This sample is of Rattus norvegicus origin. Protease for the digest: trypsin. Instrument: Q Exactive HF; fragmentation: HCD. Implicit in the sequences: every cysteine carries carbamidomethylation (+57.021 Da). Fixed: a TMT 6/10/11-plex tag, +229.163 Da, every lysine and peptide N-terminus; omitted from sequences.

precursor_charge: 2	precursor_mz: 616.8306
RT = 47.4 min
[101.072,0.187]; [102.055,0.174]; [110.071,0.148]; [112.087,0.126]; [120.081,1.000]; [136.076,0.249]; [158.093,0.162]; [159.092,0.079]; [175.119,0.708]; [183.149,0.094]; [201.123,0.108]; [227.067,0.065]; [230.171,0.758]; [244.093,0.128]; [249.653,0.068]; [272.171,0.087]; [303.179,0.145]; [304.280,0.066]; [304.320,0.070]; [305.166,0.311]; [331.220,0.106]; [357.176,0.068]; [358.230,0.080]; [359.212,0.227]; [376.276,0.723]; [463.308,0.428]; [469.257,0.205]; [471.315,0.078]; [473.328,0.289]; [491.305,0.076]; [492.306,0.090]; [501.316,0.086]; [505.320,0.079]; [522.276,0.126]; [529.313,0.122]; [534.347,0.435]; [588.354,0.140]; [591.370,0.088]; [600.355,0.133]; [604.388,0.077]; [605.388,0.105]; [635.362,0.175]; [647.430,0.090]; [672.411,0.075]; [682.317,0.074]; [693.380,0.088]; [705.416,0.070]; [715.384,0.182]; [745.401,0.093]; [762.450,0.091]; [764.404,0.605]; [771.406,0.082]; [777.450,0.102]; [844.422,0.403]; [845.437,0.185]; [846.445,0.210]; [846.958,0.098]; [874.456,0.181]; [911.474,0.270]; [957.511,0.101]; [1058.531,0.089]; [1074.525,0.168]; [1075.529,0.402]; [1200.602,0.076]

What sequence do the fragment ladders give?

The precursor ion (m/z 616.8306, charge 2+) has a neutral mass of 1231.647 Da.

y ladder as read from the C-terminus, with water plus a proton (19.018) as the base:
y1 175.119: +156.101 = R
y3 469.257: +294.138 = perhaps F + F
y(n) 874.456: +405.199 = an unread stretch
MH+ - last y ion: 358.20 = E with the terminal +229.16

Beginning at a proton (1.007), read the b ions from the N-terminus:
b1 359.212: +358.205 = E with the terminal +229.16
b2 522.276: +163.064 = Y
b3 635.362: +113.086 = L/I
b4 764.404: +129.042 = E
b5 911.474: +147.070 = F
Subtracting water and the last b ion from MH+: 303.17 = a gap that fits F + R (order open)

Between the cleavages of b 911.474 and y 175.119, by the precursor mass: 147.07 = F

Result: EYLEFFR, 1231.644 Da (calculated). The steps do not tell L from I, so the letters chosen there are not shown by the ladders.

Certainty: firm
Fragment ions:
175.119: y1 +R
469.257: y3 +FF
874.456: y6 +YLE
359.212: b1 +E
522.276: b2 +Y
635.362: b3 +L
764.404: b4 +E
911.474: b5 +F
158.093: y1-NH3
693.380: y5-H2O
331.220: a1
102.055: E immonium
112.087: R-NH3 immonium
120.081: F immonium
136.076: Y immonium
230.171: cleaved tag